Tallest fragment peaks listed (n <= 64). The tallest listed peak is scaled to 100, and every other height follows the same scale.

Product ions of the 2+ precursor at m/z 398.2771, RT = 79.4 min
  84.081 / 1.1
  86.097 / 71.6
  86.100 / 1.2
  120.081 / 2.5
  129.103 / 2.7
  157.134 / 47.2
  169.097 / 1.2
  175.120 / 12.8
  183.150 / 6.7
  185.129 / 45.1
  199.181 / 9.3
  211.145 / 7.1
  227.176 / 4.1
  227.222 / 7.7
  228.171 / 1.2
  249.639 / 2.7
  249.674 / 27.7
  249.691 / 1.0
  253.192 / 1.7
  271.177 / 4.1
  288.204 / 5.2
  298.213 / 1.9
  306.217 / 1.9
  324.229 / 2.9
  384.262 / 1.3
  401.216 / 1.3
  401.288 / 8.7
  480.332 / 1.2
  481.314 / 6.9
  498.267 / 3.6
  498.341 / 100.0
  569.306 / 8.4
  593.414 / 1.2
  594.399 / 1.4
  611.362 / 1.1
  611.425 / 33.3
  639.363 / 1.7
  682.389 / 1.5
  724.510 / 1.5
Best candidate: ALLPILR
Conf.: 0.75
Other possibilities: ALLPLLR, 0.25
I/L variants: identical fragment masses.
Measured neutral mass: 794.540 Da
Ions assigned for the first candidate:
  84.081 / 1.1 none
  86.097 / 71.6 immonium L/I
  86.100 / 1.2 none
  120.081 / 2.5 none
  129.103 / 2.7 none
  157.134 / 47.2 a2
  169.097 / 1.2 none
  175.120 / 12.8 y1
  183.150 / 6.7 internal LP-CO
  185.129 / 45.1 b2
  199.181 / 9.3 internal LL-CO
  211.145 / 7.1 internal LP
  227.176 / 4.1 internal LL
  227.222 / 7.7 none
  228.171 / 1.2 none
  249.639 / 2.7 none
  249.674 / 27.7 y4++
  249.691 / 1.0 none
  253.192 / 1.7 none
  271.177 / 4.1 y2-NH3
  288.204 / 5.2 y2
  298.213 / 1.9 b3
  306.217 / 1.9 y5++
  324.229 / 2.9 internal LLP
  384.262 / 1.3 y3-NH3
  401.216 / 1.3 none
  401.288 / 8.7 y3
  480.332 / 1.2 y4-H2O
  481.314 / 6.9 y4-NH3
  498.267 / 3.6 none
  498.341 / 100.0 y4
  569.306 / 8.4 none
  593.414 / 1.2 none
  594.399 / 1.4 y5-NH3
  611.362 / 1.1 none
  611.425 / 33.3 y5
  639.363 / 1.7 none
  682.389 / 1.5 none
  724.510 / 1.5 y6

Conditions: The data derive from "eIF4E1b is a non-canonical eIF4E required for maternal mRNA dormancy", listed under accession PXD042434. organism=Danio rerio. The protease used was trypsin. For these spectra the fragmentation method was HCD.